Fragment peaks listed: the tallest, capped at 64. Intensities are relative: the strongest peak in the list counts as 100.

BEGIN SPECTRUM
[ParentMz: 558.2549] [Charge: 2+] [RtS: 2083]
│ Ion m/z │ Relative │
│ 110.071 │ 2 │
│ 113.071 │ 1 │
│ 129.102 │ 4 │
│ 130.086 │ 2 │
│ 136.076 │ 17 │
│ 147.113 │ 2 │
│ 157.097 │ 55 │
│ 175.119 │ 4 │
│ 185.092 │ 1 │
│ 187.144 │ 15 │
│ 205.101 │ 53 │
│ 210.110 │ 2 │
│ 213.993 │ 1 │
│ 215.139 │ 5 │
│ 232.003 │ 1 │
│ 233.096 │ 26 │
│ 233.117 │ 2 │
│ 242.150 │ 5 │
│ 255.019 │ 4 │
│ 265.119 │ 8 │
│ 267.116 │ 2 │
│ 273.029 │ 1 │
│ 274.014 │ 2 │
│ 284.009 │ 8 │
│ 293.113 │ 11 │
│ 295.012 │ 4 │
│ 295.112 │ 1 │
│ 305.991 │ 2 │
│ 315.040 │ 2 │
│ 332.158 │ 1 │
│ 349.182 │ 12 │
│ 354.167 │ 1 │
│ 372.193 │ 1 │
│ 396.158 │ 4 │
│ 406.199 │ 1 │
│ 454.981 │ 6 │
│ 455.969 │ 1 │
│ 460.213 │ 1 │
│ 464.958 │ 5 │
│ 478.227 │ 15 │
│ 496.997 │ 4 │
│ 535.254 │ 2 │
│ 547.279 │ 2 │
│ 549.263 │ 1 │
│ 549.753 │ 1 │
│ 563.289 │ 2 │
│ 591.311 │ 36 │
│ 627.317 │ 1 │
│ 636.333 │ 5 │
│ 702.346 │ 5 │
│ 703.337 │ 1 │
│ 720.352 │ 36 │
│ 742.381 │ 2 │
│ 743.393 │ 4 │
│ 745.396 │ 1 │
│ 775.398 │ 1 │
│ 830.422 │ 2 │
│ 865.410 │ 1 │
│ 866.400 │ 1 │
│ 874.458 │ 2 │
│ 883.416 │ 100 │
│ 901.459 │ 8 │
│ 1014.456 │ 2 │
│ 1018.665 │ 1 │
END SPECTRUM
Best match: TMYELESSR (99%)
Mods: none | Formula: C46H74N12O18S | Monoisotopic mass: 1114.4965 Da | Precursor mass error: -1.1 ppm | Matched intensity: 65% | Protein match: Trafficking protein particle complex subunit 12 (TRAPPC12, Q8WVT3) | Taxon: Homo sapiens | Measured neutral mass: 1114.495 Da | Residues whose order the peaks leave open: none
Peak labels:
175.119  y1
349.182  y3
478.227  y4
591.311  y5
720.352  y6
883.416  y7
1014.456  y8
233.096  b2
396.158  b3
332.158  y3-NH3
460.213  y4-H2O
702.346  y6-H2O
865.410  y7-H2O
205.101  a2
265.119  internal-YE-CO
267.116  internal-MY-CO
293.113  internal-YE
295.112  internal-MY
406.199  internal-YEL
136.076  imm. Y

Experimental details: This one is from Homo sapiens. For these spectra the fragmentation method was HCD.